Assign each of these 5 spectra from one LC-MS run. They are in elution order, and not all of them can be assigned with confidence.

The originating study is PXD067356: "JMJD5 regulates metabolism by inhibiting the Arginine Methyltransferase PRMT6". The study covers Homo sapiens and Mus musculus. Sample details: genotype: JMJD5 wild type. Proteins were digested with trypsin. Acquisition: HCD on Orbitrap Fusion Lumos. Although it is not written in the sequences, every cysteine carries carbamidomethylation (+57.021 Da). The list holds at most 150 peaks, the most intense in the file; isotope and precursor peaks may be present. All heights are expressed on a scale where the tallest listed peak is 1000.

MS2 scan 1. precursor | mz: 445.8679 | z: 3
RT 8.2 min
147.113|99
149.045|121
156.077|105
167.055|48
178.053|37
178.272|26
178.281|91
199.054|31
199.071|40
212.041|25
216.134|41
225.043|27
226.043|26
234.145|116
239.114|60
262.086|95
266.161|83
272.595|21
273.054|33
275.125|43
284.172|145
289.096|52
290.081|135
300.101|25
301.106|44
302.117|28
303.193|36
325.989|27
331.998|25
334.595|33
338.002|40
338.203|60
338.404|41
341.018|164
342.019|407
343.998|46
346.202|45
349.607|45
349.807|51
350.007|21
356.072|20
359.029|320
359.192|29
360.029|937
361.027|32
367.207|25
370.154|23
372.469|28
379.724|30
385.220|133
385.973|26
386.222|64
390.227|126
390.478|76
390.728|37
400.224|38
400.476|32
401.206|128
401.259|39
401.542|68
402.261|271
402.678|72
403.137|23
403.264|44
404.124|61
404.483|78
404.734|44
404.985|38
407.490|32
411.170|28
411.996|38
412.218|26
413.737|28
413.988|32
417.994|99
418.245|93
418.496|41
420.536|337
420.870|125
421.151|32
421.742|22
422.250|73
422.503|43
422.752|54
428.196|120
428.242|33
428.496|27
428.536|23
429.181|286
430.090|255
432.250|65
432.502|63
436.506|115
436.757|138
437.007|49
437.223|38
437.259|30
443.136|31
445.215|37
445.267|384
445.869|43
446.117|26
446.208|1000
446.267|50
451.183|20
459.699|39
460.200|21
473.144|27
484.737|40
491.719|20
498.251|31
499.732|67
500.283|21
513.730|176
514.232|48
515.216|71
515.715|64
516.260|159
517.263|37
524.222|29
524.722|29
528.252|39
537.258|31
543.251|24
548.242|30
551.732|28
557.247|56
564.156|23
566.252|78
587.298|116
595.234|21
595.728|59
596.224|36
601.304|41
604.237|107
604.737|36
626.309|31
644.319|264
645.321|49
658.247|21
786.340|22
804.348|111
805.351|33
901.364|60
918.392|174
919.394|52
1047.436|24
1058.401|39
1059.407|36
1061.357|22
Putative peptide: unknown
Seems to contain ions of: GACENCGAMTHK (3+), giving 147.113 y1 | 284.172 y2 | 289.096 b3 | 385.220 y3 | 516.260 y4 | 587.298 y5 | 644.319 y6 | 804.348 y7 | 918.392 y8 | 1047.436 y9

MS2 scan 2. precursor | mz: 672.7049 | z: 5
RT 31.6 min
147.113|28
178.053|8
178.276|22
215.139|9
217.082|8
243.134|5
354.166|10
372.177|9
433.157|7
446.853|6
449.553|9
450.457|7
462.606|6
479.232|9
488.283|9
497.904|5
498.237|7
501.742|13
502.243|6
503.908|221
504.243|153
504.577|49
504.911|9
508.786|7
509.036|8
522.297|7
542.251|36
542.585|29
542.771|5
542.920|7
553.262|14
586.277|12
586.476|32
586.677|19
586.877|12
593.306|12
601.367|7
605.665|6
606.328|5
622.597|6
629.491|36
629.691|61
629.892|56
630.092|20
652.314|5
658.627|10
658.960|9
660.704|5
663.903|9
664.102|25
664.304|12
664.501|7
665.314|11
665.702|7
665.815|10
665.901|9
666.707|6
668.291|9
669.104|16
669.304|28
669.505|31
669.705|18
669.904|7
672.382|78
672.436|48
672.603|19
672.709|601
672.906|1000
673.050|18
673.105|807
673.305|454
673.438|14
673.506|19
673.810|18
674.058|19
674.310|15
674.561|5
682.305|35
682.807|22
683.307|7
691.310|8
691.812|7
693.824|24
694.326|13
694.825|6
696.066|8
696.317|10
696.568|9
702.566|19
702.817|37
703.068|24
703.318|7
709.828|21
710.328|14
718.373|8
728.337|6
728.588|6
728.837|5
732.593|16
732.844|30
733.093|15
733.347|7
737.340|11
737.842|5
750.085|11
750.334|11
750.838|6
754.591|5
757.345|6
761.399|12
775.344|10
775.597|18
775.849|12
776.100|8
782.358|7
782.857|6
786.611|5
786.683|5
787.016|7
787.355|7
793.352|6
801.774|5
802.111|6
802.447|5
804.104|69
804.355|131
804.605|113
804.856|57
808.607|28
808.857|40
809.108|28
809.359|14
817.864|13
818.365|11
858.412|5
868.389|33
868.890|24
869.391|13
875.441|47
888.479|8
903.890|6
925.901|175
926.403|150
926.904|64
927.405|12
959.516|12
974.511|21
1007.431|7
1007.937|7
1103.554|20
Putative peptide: not identified

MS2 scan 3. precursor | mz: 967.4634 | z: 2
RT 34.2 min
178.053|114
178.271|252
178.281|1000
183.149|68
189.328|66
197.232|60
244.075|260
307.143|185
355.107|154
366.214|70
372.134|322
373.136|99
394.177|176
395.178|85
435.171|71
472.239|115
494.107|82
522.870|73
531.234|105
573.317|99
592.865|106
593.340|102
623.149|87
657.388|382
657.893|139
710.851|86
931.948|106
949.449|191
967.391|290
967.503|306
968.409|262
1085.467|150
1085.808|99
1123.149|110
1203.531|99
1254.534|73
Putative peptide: not identified

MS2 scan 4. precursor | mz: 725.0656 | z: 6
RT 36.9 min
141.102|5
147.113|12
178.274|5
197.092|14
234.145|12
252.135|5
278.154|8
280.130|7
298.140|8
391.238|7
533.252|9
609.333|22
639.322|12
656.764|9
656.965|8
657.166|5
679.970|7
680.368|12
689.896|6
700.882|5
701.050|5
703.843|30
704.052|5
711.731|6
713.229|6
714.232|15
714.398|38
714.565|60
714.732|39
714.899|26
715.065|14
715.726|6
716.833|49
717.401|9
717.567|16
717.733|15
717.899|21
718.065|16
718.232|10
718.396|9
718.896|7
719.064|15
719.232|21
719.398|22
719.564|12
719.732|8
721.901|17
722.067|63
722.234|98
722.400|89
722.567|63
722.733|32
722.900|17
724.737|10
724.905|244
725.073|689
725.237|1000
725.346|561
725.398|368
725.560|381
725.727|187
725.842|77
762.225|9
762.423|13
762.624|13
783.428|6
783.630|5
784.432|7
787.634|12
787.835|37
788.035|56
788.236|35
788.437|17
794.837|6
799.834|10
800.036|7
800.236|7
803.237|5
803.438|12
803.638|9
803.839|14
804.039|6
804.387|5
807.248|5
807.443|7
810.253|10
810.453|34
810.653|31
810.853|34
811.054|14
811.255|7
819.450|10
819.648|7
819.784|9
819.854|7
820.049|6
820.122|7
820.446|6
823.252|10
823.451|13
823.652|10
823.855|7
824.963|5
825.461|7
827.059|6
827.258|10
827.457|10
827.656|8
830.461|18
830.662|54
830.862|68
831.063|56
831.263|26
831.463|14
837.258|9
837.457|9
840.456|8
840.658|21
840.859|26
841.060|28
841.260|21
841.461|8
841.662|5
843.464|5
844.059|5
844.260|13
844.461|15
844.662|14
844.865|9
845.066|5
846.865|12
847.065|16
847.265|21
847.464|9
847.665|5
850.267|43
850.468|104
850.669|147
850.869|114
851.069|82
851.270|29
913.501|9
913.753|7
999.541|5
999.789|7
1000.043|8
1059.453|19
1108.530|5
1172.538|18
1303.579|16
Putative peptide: unknown

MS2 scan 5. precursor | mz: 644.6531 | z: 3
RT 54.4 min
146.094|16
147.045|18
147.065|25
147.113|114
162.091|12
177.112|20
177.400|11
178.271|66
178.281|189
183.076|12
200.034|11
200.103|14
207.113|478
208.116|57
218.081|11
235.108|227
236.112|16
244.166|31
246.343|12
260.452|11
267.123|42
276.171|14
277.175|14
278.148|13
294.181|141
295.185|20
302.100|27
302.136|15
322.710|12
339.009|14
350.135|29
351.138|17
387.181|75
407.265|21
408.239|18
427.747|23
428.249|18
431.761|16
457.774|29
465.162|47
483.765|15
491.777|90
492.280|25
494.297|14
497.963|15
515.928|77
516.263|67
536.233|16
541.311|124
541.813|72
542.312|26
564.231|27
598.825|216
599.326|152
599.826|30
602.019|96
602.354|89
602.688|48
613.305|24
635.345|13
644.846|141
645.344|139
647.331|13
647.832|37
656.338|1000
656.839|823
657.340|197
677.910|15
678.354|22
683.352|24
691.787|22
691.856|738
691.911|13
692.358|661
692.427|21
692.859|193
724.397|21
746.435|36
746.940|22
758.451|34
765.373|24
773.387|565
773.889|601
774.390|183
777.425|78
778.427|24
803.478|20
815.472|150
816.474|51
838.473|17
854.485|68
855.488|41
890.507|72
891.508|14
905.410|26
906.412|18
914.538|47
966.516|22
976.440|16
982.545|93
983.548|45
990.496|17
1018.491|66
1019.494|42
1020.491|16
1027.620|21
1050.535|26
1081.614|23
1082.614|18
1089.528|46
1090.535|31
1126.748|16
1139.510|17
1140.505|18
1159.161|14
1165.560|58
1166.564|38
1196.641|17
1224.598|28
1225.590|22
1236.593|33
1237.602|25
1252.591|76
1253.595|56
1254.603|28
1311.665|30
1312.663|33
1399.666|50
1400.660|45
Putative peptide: unidentified